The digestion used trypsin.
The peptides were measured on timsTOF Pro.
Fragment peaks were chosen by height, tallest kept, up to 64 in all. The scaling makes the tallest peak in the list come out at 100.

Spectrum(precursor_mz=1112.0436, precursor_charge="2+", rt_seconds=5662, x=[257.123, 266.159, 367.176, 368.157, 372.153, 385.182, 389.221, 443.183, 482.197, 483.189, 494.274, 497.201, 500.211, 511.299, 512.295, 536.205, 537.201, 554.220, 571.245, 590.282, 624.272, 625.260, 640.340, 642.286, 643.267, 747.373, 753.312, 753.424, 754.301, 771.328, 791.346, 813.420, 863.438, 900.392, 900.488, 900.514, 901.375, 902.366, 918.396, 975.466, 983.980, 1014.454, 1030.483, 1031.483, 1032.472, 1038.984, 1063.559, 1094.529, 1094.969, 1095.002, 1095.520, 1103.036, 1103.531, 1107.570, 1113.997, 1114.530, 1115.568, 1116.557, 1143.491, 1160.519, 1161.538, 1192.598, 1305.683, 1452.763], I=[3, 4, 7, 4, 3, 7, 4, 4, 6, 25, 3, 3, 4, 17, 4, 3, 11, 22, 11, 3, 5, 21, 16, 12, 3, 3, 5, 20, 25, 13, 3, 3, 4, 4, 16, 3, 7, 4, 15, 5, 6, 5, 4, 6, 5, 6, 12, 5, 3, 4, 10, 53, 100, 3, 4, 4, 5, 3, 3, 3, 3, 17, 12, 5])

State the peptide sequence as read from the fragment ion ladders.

Since the precursor at m/z 1112.0436 has charge 2+, its neutral mass is 2222.073 Da.

We read the y series from the C-terminus, starting from water plus a proton (19.018):
y? 511.299: +492.281 = residues not identified by this step
y? 640.340: +129.041 = E
y? 753.424: +113.084 = L/I
y? 900.488: +147.064 = F
y? 1063.559: +163.071 = Y
y? 1192.598: +129.039 = E
y? 1305.683: +113.085 = L/I
y? 1452.763: +147.080 = F
From the end of the y ladder to the whole peptide (MH+): 770.32 = residues not identified by this step

b series | from N-terminus | start H+ (1.007):
b2 257.123: +256.116 = possibly Q + Q
b3 385.182: +128.059 = Q
b4 500.211: +115.029 = D
b5 571.245: +71.034 = A
b6 642.286: +71.041 = A
b7 771.328: +129.042 = E
b8 918.396: +147.068 = F
b9 1031.483: +113.087 = L/I
b10 1160.519: +129.036 = E

Partial sequence: <256.116>QDAAEFLEYFLE<492.281>. Leu and Ile weigh the same, so both are written L.

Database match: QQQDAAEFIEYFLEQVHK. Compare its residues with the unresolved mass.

The gap of 256.116 is QQ, calculated 256.117.
The gap of 492.281 is QVHK, calculated 492.281.
Its calculated mass is 2222.064 Da, and the precursor gives 2222.073.

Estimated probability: 99%
Annotation: {"1103.531": "precursor-NH3 2+", "1103.036": "precursor-H2O 2+", "754.301": "b7-NH3", "483.189": "b4-NH3", "554.220": "b5-NH3", "625.260": "b6-NH3", "753.424": "y6", "1192.598": "y9", "511.299": "y4", "900.488": "y7", "640.340": "y5", "918.396": "b8", "771.328": "b7", "642.286": "b6", "1305.683": "y10", "1063.559": "y8", "571.245": "b5", "901.375": "b8-NH3", "367.176": "b3-H2O", "385.182": "b3", "1038.984": "b17 2+", "482.197": "b4-H2O", "983.980": "y16 2+", "1031.483": "b9", "1452.763": "y11", "624.272": "b6-H2O", "753.312": "b7-H2O", "975.466": "y16-NH3 2+", "1014.454": "b9-NH3", "368.157": "b3-NH3", "500.211": "b4", "900.392": "b8-H2O", "1030.483": "b17-NH3 2+", "266.159": "y2-H2O", "372.153": "int(QQD)", "257.123": "b2", "1160.519": "b10", "494.274": "y4-NH3", "1143.491": "b10-NH3"}